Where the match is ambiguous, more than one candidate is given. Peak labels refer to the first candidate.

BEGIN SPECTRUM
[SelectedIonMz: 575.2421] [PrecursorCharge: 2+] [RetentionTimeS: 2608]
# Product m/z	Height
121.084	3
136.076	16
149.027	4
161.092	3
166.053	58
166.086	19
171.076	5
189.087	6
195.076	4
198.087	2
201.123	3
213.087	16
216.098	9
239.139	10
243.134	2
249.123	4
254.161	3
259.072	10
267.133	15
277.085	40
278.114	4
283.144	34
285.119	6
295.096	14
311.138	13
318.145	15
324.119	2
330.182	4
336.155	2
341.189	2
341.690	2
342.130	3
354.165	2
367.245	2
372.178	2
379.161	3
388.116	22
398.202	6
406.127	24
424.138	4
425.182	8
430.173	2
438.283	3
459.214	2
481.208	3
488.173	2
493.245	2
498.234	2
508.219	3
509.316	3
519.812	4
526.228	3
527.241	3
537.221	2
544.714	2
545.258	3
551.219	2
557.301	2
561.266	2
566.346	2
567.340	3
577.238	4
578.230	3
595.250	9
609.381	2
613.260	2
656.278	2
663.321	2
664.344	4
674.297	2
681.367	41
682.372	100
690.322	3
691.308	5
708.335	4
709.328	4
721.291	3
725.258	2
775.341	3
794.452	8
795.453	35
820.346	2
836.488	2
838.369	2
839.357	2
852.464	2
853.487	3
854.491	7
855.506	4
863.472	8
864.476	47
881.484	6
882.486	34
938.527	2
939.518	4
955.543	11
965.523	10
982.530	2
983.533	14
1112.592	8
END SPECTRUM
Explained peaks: y1 +M(ox) at 166.053, y2 +E at 295.096, y3 +E at 424.138, y4 +I at 537.221, b2 +FY at 311.138, b3 +N at 425.182, b4 +T at 526.228, b5 +S at 613.260, y2-H2O at 277.085, y3-H2O at 406.127, y7-CH4SO at 775.341, b4-H2O at 508.219, b5-H2O at 595.250, b6-H2O at 708.335, a2 at 283.144, a4 at 498.234, internal-IEE at 372.178, internal-YNT at 379.161, imm. Y at 136.076
Peptide candidates:
1. FYNTSIEEM(ox) (prob. 99%)
Mods: oxidation on M9
Calculated monoisotopic mass: 1148.4696 Da
Mass error: +0.0 ppm
Intensity explained: 28%
From protein: Eukaryotic initiation factor 4A-I (EIF4A1, P60842)
Taxon: Homo sapiens
Observed mass: 1148.470 Da
Order not shown by the fragments: F1-Y2
Probable second peptide in the scan: RPIAAGDISTF (2+), giving y1 at 166.086, b2 at 254.161, y2 at 267.133, y3 at 354.165, b3 at 367.245, b4 at 438.283, b5 at 509.316, b7 at 681.367, b8 at 794.452, b9 at 881.484, b10 at 982.530

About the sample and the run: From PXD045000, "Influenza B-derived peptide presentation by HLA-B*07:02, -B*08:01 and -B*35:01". This sample is of Homo sapiens origin. Conditions of this sample: strain: C1R.B*07:02; material: B-lymphoblastoid cells; genotype: transfected with HLA-B*07:02; treatment: uninfected; extract: HLA class I peptides immunopurified with W6/32 antibody; fraction: pool 7. Digestion enzyme: none used. MS used: Q Exactive.